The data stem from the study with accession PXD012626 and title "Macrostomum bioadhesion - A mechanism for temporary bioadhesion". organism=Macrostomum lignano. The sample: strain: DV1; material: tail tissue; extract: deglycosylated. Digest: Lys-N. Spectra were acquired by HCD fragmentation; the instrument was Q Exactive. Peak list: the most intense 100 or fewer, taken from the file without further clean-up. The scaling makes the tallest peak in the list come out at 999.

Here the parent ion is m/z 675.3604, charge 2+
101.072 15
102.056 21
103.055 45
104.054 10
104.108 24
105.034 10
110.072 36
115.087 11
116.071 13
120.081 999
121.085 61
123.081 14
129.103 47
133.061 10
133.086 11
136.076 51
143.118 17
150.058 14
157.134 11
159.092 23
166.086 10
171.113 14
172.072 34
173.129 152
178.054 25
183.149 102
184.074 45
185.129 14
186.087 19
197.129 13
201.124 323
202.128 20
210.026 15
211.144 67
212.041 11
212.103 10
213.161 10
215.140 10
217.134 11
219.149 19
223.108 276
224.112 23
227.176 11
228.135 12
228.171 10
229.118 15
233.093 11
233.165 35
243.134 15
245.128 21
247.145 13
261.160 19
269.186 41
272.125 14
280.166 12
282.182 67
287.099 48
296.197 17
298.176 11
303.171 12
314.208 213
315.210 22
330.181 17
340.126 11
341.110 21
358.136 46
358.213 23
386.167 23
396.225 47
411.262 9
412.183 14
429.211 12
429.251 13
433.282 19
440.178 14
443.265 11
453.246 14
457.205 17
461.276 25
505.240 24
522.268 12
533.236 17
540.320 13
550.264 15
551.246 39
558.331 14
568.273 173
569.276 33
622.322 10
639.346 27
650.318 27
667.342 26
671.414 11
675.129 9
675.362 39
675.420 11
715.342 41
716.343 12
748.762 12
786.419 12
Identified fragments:
223.108: y(2)
201.124: b(2)
314.208: b(3)
461.276: b(4)
558.331: b(5)
671.414: b(6)
296.197: b(3)-H2O
443.265: b(4)-H2O
540.320: b(5)-H2O
173.129: a(2)
433.282: a(4)
675.362: parent++
157.134: int(IA-CO)
172.072: int(NG)
183.149: int(PI-CO)
185.129: int(IA)
186.087: int(AN)
211.144: int(PI)
217.134: int(FP-CO)
219.149: int(VF-CO)
227.176: int(LL)
233.165: int(LF-CO)
245.128: int(FP)
247.145: int(VF)
261.160: int(LF)
272.125: int(GDV)
282.182: int(PIA)
287.099: int(NGD)
358.136: int(ANGD)
358.213: int(LFP)
386.167: int(NGDV)
396.225: int(PIAN)
429.251: int(FPIA)
453.246: int(PIANG)
568.273: int(PIANGD)
120.081: imm(F)
121.085: imm(F) isotope
202.128: b(2) isotope
224.112: y(2) isotope
315.210: b(3) isotope
569.276: int(PIANGD) isotope
Interpretation: SLLFPIANGDVFG
Posterior probability: 0.99
Alternative assignments: -
Chemical formula: C64H96N14O18
Theoretical neutral mass: 1348.7027 Da
Intensity explained: 74%
Cleavages seen: 6 of 12
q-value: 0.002
Measured neutral mass: 1348.706 Da